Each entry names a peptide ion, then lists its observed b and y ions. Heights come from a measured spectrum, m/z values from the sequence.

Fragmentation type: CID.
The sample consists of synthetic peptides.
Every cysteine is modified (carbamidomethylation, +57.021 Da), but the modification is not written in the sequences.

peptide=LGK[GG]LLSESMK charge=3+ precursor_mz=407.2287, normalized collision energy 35
(147.113,40) y1
(171.113,50) b2
(207.129,10) b3^2
(263.671,90) b4^2
(278.153,80) y2
(291.134,260) y5^2
(320.213,490) b5^2
(347.676,170) y6^2
(363.729,120) b6^2
(365.185,150) y3
(413.251,100) b3
(428.250,30) b7^2
(471.766,20) b8^2
(494.228,180) y4
(525.287,90) y8^2
(526.335,290) b4
(537.287,30) b9^2
(553.797,570) y9^2
(581.260,1000) y5
(639.419,120) b5
(694.344,110) y6
(726.451,10) b6

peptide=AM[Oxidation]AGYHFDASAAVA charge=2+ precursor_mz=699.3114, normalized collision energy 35
(534.216,10) b10^2
(569.735,80) b11^2
(605.253,410) b12^2
(654.788,1000) b13^2
(663.793,30) y13^2
(980.393,20) b9
(1067.425,10) b10
(1138.462,30) b11
(1209.499,160) b12

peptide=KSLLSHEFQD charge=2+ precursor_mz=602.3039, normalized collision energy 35
(262.103,60) y2
(329.218,20) b3
(398.222,40) b7^2
(409.172,60) y3
(442.302,100) b4
(471.756,70) b8^2
(529.334,50) b5
(535.785,1000) b9^2
(538.214,30) y4
(666.393,110) b6
(675.273,90) y5
(762.305,180) y6
(795.436,170) b7
(875.389,60) y7
(942.504,240) b8
(988.473,40) y8
(1075.505,120) y9

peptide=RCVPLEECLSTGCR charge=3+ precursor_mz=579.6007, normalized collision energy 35
(175.119,72) y1
(257.134,31) b4^2
(290.629,21) y5^2
(313.676,21) b5^2
(317.139,10) b2
(335.150,186) y2
(347.171,93) y6^2
(378.197,82) b6^2
(392.171,1000) y3
(416.207,247) b3
(427.186,93) y7^2
(442.718,196) b7^2
(491.708,155) y8^2
(493.219,649) y4
(522.734,629) b8^2
(556.229,41) y9^2
(622.792,855) b10^2
(626.344,113) b5
(661.297,175) y11^2
(673.316,629) b11^2
(693.335,454) y6
(701.826,247) b12^2
(710.832,62) y12^2
(755.387,258) b6
(781.842,299) b13^2
(853.365,113) y7
(884.429,124) b7
(982.408,41) y8
(1044.460,113) b8
(1157.544,21) b9

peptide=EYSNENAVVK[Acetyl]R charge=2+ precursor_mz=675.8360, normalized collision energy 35
(293.113,20) b2
(345.224,540) y2
(444.293,1000) y3
(486.267,30) y8^2
(494.188,10) b4
(529.783,130) y9^2
(543.361,430) y4
(611.315,40) y10^2
(614.398,200) y5
(623.231,60) b5
(728.441,330) y6
(737.274,20) b6
(808.311,50) b7
(857.484,100) y7
(907.379,130) b8
(971.527,120) y8
(1006.448,100) b9
(1058.559,150) y9
(1176.553,50) b10

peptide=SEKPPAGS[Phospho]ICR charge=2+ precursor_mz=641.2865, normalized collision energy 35
(217.082,20) b2
(305.663,10) b6^2
(335.150,70) y2
(345.177,80) b3
(420.675,510) y7^2
(442.230,60) b4
(448.234,80) y3
(469.202,240) y8^2
(533.249,370) y9^2
(539.282,70) b5
(554.231,40) b10^2
(597.771,70) y10^2
(610.320,200) b6
(615.232,120) y4
(667.341,40) b7
(672.253,30) y5
(743.291,70) y6
(834.339,20) b8
(840.343,360) y7
(937.396,1000) y8
(947.423,10) b9
(1065.491,20) y9
(1107.454,30) b10

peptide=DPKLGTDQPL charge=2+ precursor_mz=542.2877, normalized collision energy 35
(213.087,10) b2
(229.155,590) y2
(341.182,70) b3
(357.213,40) y3
(428.214,40) b8^2
(436.248,30) y8^2
(454.266,140) b4
(472.240,20) y4
(476.740,240) b9^2
(484.774,240) y9^2
(511.287,100) b5
(573.288,40) y5
(612.335,100) b6
(630.309,90) y6
(727.362,110) b7
(743.393,130) y7
(855.421,1000) b8
(871.488,40) y8

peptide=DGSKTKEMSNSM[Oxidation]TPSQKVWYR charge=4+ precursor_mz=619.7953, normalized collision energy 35
(312.169,74) y4^2
(338.182,148) y2
(355.194,37) y8^3
(376.216,111) y5^2
(388.183,37) b4
(439.208,74) b8^2
(440.245,37) y6^2
(471.871,74) b13^3
(482.724,74) b9^2
(483.761,74) y7^2
(489.230,148) b5
(504.914,37) y12^3
(524.262,889) y3
(532.288,259) y8^2
(533.233,333) b15^3
(539.745,74) b10^2
(575.919,1000) b16^3
(577.604,259) y14^3
(582.812,593) y9^2
(623.330,481) y4
(651.640,222) b18^3
(656.329,259) y10^2
(663.317,74) y16^3
(697.000,593) y17^3
(699.845,704) y11^2
(707.303,185) b13^2
(713.666,74) b19^3
(739.698,370) y18^3
(746.368,111) b7
(751.425,333) y5
(755.829,37) b14^2
(756.867,259) y12^2
(768.709,222) y19^3
(787.716,37) y20^3
(799.345,111) b15^2
(800.383,667) y13^2
(863.375,222) b16^2
(865.903,222) y14^2
(877.408,74) b8
(879.484,74) y6
(927.422,111) b17^2
(930.424,148) y15^2
(964.440,37) b9
(966.516,74) y7
(1063.568,111) y8